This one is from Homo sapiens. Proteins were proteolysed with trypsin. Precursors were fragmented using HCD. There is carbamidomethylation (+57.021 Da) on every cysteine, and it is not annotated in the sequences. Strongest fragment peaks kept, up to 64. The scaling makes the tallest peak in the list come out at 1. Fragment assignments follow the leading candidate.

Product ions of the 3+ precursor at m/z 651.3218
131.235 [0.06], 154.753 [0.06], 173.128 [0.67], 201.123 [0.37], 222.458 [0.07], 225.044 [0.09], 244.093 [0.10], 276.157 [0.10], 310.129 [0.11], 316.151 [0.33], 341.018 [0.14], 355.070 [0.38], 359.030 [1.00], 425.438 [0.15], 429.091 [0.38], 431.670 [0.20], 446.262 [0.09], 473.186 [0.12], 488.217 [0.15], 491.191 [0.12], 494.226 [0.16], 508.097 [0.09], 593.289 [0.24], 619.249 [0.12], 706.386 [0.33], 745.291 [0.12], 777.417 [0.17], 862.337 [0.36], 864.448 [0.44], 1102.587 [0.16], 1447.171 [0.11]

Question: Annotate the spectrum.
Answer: 276.157 y2, 473.186 b4-H2O, 491.191 b4, 494.226 y4, 593.289 y5, 619.249 b5, 706.386 y6, 777.417 y7, 862.337 b7, 864.448 y8

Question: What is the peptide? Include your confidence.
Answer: QM(ox)SQQQDLLSALVSMEK (very strong)